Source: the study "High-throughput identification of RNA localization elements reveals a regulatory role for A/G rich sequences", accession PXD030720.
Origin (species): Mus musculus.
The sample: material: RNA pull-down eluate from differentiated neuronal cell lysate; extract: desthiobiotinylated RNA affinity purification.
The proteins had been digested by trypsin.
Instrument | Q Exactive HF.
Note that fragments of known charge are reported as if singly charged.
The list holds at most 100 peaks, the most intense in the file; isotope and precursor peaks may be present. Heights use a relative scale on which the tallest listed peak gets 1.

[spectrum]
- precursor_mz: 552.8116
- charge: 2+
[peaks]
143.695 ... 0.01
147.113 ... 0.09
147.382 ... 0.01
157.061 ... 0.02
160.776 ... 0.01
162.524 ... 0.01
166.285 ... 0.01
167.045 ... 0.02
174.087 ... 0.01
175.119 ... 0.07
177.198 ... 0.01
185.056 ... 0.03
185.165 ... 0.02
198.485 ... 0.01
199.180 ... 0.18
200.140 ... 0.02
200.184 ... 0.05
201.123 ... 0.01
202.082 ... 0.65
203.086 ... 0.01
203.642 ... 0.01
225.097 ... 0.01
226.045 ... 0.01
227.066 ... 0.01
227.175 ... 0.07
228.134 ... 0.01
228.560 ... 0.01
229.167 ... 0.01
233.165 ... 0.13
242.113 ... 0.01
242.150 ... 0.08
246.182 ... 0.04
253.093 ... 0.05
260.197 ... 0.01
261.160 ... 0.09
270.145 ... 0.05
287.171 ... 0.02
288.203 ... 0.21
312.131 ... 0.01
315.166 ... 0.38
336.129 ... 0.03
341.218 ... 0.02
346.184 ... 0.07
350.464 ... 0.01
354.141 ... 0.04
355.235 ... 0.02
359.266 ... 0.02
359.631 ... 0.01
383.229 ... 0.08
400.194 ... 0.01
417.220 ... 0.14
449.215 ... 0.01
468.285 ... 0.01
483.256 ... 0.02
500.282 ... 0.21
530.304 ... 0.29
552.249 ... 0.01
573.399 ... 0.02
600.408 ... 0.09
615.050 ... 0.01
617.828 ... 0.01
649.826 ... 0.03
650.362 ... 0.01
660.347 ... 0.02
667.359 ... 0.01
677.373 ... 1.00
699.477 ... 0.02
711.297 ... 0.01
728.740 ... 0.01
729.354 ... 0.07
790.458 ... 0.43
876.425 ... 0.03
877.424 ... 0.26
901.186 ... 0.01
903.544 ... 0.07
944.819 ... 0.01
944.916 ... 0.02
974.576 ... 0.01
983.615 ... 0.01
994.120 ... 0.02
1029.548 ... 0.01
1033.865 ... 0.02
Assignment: SNLIFLAGNR
Match confidence: firm
Other possibilities: n/a
Elemental formula: C49H81N15O14; Explained intensity: 67%; Bond coverage: 7 of 9; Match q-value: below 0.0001; Residues whose order the peaks leave open: S1-N2, G8-N9
Peak assignments: y1 at 175.12, y3 at 346.18, y4 at 417.22, y5 at 530.30, y6 at 677.37, y7 at 790.46, y8 at 903.54, b2 at 202.08, b3 at 315.17, y4-17 at 400.19, y6-17 at 660.35, b2-17 at 185.06, a2 at 174.09, a3 at 287.17, internal LI-28 at 199.18, internal NL-28 at 200.14, internal LI at 227.18, internal NL at 228.13, internal IF-28 at 233.17, internal LAG at 242.15, internal IF at 261.16, internal NLI at 341.22, internal LI-28 iso1 at 200.18, b2 iso1 at 203.09